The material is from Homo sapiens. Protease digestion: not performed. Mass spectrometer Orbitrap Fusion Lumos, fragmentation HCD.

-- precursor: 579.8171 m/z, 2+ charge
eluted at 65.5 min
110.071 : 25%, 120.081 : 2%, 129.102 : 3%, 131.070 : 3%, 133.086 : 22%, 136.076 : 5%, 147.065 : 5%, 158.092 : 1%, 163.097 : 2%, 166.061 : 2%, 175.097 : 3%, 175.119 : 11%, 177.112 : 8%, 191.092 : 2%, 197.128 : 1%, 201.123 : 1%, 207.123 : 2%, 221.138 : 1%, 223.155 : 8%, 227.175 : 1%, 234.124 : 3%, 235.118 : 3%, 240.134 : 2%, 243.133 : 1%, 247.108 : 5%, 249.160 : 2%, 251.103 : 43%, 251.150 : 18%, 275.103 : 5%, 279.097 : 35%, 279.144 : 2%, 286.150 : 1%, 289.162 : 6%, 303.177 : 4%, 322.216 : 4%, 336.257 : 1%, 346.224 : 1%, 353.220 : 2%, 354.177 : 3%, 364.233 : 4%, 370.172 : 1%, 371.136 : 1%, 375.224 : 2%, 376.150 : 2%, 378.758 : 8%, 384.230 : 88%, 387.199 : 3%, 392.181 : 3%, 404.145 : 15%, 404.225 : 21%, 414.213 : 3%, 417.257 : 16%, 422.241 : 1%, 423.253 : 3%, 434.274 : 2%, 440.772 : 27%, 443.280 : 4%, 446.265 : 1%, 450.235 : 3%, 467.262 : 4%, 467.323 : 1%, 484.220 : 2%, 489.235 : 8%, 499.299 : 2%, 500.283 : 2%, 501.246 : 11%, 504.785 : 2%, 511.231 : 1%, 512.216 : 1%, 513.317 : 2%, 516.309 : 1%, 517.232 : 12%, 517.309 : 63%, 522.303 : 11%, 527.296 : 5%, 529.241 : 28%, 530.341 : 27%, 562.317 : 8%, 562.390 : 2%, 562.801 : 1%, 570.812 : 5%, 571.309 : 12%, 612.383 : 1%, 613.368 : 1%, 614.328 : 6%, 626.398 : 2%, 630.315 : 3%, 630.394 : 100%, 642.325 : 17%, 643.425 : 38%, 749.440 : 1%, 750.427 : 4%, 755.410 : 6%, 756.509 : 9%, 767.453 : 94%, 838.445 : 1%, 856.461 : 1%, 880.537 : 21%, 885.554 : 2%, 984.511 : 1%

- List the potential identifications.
  DYLHLLTQR
How sure: 0.99
Not ruled out: n/a

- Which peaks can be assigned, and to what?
  175.119 y1 +R | 303.177 y2 +Q | 404.225 y3 +T | 517.309 y4 +L | 630.394 y5 +L | 767.453 y6 +H | 384.230 y6++ | 880.537 y7 +L | 440.772 y7++ | 522.303 y8++ +Y | 279.097 b2 +DY | 392.181 b3 +L | 529.241 b4 +H | 642.325 b5 +L | 755.410 b6 +L | 856.461 b7 +T | 984.511 b8 +Q | 158.092 y1-NH3 | 286.150 y2-NH3 | 387.199 y3-NH3 | 499.299 y4-H2O | 500.283 y4-NH3 | 612.383 y5-H2O | 613.368 y5-NH3 | 749.440 y6-H2O | 750.427 y6-NH3 | 375.224 y6-H2O++ | 511.231 b4-H2O | 838.445 b7-H2O | 251.103 a2 | 501.246 a4 | 614.328 a5 | 570.812 p-H2O++ | 571.309 p-NH3++ | 223.155 internal LH-CO | 227.175 internal LL | 251.150 internal LH | 364.233 internal LHL | 414.213 internal YLH | 527.296 internal YLHL | 110.071 immonium H | 136.076 immonium Y